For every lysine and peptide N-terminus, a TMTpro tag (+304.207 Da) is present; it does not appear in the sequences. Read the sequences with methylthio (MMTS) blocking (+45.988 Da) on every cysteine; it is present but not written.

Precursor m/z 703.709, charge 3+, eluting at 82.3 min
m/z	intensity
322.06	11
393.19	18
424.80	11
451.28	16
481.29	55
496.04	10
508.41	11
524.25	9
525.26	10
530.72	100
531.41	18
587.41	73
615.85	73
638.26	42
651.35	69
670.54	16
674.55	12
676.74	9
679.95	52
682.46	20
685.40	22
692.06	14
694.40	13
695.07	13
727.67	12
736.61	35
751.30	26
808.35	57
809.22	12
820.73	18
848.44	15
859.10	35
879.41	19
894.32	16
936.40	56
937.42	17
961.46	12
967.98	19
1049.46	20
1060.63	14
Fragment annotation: 322.06 y2 +M(+15.99)R; 393.19 y3 +A; 524.25 y4 +M; 638.26 y5 +N; 751.30 y6 +I; 808.35 y7 +G; 879.41 y8 +A; 936.40 y9 +G; 1049.46 y10 +I; 525.26 y10++; 848.44 b6; 961.46 b7 +I; 481.29 b7++; 1060.63 b8 +V; 587.41 b9++ +I; 615.85 b10++ +G; 651.35 b11++ +A; 679.95 b12++ +G; 736.61 b13++ +I; 859.10 b15++ +NM; 894.32 b16++ +A; 967.98 b17++ +M(+15.99); 809.22 y7 isotope; 937.42 y9 isotope
Putative IDs:
1. TGDAAQIVIGAGINMAM(+15.99)R | 0.98
Modifications: oxidation on M17 | Cleavages seen: 12 of 17 | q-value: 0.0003 | Taxon: Escherichia coli | Measured neutral mass: 2108.105 Da | Residues the ladder does not order: T1-Q6

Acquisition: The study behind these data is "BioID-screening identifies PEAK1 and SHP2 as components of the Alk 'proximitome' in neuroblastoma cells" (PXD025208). Sample origin: Homo sapiens. Sample conditions: strain: neuroblastoma cell line expressing inducible ALK-BirA*; material: cells; extract: streptavidin pull-down of biotinylated proteins. Digestion enzyme: trypsin. Acquisition: CID on Orbitrap Fusion Lumos. Fragment tolerance: 0.5 m/z.